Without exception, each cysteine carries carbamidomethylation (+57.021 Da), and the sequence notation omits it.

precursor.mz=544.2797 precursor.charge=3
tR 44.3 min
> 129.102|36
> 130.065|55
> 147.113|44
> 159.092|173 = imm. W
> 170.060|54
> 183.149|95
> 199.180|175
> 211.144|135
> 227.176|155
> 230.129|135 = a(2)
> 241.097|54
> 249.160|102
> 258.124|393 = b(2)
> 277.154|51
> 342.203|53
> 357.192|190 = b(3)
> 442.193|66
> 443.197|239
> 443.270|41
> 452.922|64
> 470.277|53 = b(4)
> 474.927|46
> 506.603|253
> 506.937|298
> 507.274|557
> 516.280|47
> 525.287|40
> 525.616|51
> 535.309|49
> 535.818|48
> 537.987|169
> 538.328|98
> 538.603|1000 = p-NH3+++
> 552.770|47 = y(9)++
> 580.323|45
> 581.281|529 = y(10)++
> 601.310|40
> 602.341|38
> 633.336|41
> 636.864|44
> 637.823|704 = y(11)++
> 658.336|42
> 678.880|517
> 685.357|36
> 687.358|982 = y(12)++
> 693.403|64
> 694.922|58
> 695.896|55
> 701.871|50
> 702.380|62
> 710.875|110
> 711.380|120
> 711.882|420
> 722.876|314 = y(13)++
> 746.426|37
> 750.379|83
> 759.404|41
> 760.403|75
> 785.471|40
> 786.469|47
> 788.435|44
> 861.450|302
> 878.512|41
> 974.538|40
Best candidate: WAVLGSAGDRWAWR (confidence 90%)
PTMs: none
Formula: C76H107N23O18
Precursor error: +0.5 ppm
Explained intensity: 45%
Bond coverage: 5 of 13

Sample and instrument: Sample conditions: run type: standard. The technique used to fragment the peptides was HCD. Source: synthetic peptides.